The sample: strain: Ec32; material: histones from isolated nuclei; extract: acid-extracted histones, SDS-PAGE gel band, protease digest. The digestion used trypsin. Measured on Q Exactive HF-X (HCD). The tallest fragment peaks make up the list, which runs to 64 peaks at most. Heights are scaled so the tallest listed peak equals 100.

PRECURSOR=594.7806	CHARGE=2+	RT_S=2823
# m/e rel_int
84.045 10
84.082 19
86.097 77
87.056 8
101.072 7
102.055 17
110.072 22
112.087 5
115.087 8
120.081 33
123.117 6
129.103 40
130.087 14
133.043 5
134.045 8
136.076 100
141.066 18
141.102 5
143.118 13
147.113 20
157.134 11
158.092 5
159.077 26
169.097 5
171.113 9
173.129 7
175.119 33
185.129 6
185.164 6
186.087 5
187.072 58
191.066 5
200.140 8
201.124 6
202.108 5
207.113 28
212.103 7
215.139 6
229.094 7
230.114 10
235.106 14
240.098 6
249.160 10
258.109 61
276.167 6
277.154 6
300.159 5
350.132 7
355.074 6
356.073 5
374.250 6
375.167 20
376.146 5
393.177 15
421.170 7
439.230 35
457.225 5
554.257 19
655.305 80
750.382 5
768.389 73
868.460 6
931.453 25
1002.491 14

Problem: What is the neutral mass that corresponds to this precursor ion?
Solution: The m/z less the proton mass (1.00728), all multiplied by 2, is 1187.547 Da.

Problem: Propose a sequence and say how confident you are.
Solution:
* ADAYLTDYTR: confident

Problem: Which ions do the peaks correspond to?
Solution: [(136.08, "Imm-Y"), (655.31, "y5+"), (86.10, "Imm-L/I"), (768.39, "y6+"), (258.11, "b3+"), (187.07, "b2+"), (439.23, "y3+"), (175.12, "y1+"), (207.11, "internal AY-CO"), (159.08, "a2+"), (931.45, "y7+"), (554.26, "y4+"), (393.18, "a4+"), (235.11, "internal AY"), (1002.49, "y8+"), (249.16, "internal YL-CO"), (230.11, "a3+"), (350.13, "internal DAY"), (421.17, "b4+"), (277.15, "internal YL"), (276.17, "y2+"), (215.14, "internal LT"), (240.10, "b3-H2O+"), (750.38, "y6-H2O+"), (112.09, "Imm-R-NH3"), (158.09, "y1-NH3+"), (457.23, "y7-H2O++")]